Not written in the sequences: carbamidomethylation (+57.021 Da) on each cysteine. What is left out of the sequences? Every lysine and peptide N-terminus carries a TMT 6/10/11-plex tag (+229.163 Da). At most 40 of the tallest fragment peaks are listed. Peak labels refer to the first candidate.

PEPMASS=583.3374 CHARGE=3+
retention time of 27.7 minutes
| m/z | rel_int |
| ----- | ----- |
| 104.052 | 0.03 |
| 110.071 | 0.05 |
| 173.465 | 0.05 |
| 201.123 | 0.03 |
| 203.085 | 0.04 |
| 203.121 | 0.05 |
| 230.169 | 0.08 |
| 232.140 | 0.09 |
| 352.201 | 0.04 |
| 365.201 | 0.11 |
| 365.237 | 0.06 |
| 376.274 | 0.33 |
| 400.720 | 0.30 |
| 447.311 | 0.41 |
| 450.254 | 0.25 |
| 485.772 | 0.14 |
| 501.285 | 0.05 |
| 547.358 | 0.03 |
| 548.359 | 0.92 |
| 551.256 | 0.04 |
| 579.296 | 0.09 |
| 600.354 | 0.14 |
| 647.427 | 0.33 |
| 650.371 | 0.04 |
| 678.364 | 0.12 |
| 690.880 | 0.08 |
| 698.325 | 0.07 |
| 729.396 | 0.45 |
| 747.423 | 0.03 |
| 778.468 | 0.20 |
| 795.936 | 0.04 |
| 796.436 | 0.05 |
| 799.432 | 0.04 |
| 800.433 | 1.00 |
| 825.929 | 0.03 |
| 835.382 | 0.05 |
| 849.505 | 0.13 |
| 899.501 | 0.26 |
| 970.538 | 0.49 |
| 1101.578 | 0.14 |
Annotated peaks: y1 +K 376.274, y2 +A 447.311, y3 +T 548.359, y4 +V 647.427, y5 +M 778.468, y6 +A 849.505, b3 +VDG 501.285, b4 +V 600.354, b5 +E 729.396, b6 +A 800.433, b7 +V 899.501, b8 +A 970.538, b9 +M 1101.578, internal-VT 201.123, internal-AM 203.085, immonium M 104.052, intact tag 230.169
Peptide call: VDGVEAVAMVTAK (prob. 0.99)
PTMs: only the fixed ones; Error: -3.0 ppm; Intensity explained: 73%; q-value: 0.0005; From protein: Serine-type endopeptidase-like protein (CTHT_0039850, G0S8P3); Protein positions: 439-451; Precursor neutral mass: 1746.990 Da

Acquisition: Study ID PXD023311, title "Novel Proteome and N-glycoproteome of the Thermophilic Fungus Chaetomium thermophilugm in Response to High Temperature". Biological source: Thermochaetoides thermophila. Sample details: strain: CGMCC 3.17990; material: mycelium; medium: CCM medium; time: 3 days growth; temperature: 30, 50 and 55 °C mixed in one TMT set; fraction: 5. The peptides result from digestion with trypsin. The peptide ions were fragmented by HCD; the mass spectrometer was Q Exactive Plus.